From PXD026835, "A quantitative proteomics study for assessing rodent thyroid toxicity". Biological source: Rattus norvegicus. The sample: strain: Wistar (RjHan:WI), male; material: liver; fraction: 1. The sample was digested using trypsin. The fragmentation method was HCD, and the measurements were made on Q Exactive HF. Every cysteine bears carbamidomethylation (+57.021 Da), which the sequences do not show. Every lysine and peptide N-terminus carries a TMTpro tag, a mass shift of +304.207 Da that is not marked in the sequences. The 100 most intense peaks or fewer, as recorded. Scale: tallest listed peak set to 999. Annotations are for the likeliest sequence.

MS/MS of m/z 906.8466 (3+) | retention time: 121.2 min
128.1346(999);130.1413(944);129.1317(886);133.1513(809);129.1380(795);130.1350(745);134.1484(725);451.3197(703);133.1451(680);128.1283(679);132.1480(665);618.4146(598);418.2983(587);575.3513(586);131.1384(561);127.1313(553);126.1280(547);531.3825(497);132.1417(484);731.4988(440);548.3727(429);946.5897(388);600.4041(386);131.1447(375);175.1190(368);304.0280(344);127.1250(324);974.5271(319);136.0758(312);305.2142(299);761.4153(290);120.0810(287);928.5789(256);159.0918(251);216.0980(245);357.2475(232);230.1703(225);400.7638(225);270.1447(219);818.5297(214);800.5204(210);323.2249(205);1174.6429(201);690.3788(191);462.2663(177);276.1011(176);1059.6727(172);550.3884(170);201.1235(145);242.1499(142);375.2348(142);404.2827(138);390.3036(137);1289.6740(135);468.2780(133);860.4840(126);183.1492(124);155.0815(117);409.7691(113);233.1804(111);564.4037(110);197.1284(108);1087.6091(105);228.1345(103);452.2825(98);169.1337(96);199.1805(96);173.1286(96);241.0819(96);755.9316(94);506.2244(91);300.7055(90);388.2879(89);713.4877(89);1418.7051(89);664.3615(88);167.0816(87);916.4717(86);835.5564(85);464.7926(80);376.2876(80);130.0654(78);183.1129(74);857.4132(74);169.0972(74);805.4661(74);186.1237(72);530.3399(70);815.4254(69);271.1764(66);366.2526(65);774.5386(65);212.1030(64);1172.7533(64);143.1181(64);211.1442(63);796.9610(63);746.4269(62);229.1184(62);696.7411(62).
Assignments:
- y1 +R, 175.1190
- y3 +SL, 375.2348
- y4 +S, 462.2663
- y5 +L, 575.3513
- y6 +D, 690.3788
- y7 +A, 761.4153
- y8 +V, 860.4840
- y9 +N, 974.5271
- y10 +L, 1087.6091
- y11 +S, 1174.6429
- y12 +D, 1289.6740
- y13 +E, 1418.7051
- b1 +I, 418.2983
- b2 +I, 531.3825
- b3 +S, 618.4146
- b4 +L, 731.4988
- b5 +S, 818.5297
- b6 +Q, 946.5897
- b7 +L, 1059.6727
- b8 +L, 1172.7533
- y2-NH3, 271.1764
- b3-H2O, 600.4041
- b4-H2O, 713.4877
- b5-H2O, 800.5204
- b6-H2O, 928.5789
- a1, 390.3036
- int(IS-CO), 173.1286
- int(IS-H2O), 183.1129
- int(IS), 201.1235
- int(SQ), 216.0980
- int(LN), 228.1345
- int(DL), 229.1184
- int(QL), 242.1499
- tag ion, 305.2142
- reporter, 126.1280
- reporter, 127.1250
- reporter, 127.1313
- reporter, 128.1283
- reporter, 128.1346
- reporter, 129.1317
- reporter, 129.1380
- reporter, 130.1350
- reporter, 130.1413
- reporter, 131.1384
- reporter, 131.1447
- reporter, 132.1417
- reporter, 132.1480
- reporter, 133.1451
- reporter, 133.1513
- reporter, 134.1484
Peptide call: IISLSQLLQEDSLNVADLSSLR [0.99]
Mods: only the fixed ones | Elemental formula: C112[13C]7H205N29[15N]2O40 | Theoretical neutral mass: 2717.5136 Da | Backbone bonds with an ion: 20 of 21 | Measured neutral mass: 2717.518 Da | Residues whose order the peaks leave open: S20-L21